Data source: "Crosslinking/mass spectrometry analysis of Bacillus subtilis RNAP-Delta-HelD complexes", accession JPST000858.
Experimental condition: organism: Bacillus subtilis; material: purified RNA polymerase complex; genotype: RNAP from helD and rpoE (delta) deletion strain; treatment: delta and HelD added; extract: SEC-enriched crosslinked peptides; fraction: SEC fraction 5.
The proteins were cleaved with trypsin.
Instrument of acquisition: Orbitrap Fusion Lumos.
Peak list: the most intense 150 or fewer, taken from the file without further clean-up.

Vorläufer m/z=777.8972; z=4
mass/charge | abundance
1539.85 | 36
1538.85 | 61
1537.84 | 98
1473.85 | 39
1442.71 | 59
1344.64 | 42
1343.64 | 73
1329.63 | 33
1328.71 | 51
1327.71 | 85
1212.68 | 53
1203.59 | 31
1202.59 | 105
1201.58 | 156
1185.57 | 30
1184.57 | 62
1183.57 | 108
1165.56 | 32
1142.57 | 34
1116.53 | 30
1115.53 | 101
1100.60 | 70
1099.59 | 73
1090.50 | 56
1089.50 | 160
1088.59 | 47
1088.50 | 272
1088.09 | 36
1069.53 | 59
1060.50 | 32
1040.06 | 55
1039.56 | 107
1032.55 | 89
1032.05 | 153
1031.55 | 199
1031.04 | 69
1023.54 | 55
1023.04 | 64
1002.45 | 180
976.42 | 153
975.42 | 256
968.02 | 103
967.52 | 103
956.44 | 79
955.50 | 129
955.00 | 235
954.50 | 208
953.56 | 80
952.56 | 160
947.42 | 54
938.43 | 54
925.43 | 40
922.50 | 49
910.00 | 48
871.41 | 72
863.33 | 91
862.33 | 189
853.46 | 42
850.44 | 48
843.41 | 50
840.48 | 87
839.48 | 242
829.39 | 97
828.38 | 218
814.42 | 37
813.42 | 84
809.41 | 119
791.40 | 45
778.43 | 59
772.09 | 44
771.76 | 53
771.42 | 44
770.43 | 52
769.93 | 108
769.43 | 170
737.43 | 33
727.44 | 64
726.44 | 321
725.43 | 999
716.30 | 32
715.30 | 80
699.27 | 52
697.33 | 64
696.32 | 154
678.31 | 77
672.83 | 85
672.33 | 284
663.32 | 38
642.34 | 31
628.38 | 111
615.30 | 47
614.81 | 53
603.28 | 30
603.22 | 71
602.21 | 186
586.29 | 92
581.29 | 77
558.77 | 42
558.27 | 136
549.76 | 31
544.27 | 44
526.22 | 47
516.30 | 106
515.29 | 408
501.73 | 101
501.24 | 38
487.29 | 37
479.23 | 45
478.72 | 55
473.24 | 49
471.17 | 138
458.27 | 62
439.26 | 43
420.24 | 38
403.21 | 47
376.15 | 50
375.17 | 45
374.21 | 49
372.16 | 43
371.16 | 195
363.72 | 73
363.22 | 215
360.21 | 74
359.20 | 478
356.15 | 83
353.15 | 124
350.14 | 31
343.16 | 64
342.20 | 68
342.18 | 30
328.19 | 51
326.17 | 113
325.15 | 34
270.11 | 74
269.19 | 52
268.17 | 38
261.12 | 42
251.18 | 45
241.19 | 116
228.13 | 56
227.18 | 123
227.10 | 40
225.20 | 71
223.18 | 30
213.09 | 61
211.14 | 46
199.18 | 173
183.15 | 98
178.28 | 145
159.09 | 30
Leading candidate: ILPEEDMPYLPDGTPIDIM(ox)LNPLGVPSR, probability 99%
Mods: oxidation on M19 | Calculated monoisotopic mass: 3107.5559 Da | Precursor error: +1.2 ppm | Matched intensity: 60% | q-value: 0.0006 | Neutral mass: 3107.560 Da | Residues the ladder does not order: P3-M7, P11-T14, P15-I16, P26-R28
Peaks accounted for: 183.15 LP-CO internal | 199.18 a2 | 211.14 LP internal | 213.09 PD internal | 227.10 PE internal | 227.18 b2 | 228.13 LN internal | 261.12 PY internal | 268.17 PLG internal | 270.11 PDG internal | 326.17 LPD internal | 342.18 y3-NH3 | 342.20 IDI internal | 356.15 PEE internal | 359.20 y3 | 360.21 y3 isotope | 363.22 y7++ | 363.72 y7++ isotope | 371.16 PDGT internal | 372.16 PDGT internal isotope | 374.21 PYL internal | 375.17 M(ox)LN internal | 376.15 DIM(ox) internal | 420.24 y8++ | 439.26 PIDI internal | 458.27 y4 | 471.17 PEED internal | 515.29 y5 | 516.30 y5 isotope | 581.29 PDGTPI internal | 586.29 PYLPD internal | 602.21 PEEDM internal | 603.22 PEEDM internal isotope | 628.38 y6 | 699.27 PEEDMP internal | 725.43 y7 | 726.44 y7 isotope | 727.44 y7 2nd isotope | 737.43 y14-CH4SO++ | 769.43 y14++ | 769.93 y14++ isotope | 770.43 y14++ 2nd isotope | 828.38 b7 | 829.39 b7 isotope | 839.48 y8 | 840.48 y8 isotope | 922.50 y18-CH4SO++ | 925.43 b8 | 952.56 y9 | 953.56 y9 isotope | 954.50 y18++ | 955.00 y18++ isotope | 955.50 y18++ 2nd isotope | 1060.50 a9 | 1088.50 b9 | 1089.50 b9 isotope | 1090.50 b9 2nd isotope | 1099.59 y10 | 1100.60 y10 isotope | 1183.57 b10-H2O | 1184.57 b10-H2O isotope | 1185.57 b10-H2O 2nd isotope | 1201.58 b10 | 1202.59 b10 isotope | 1203.59 b10 2nd isotope | 1212.68 y11 | 1327.71 y12 | 1328.71 y12 isotope | 1473.85 y14-CH4SO | 1537.84 y14 | 1538.85 y14 isotope | 1539.85 y14 2nd isotope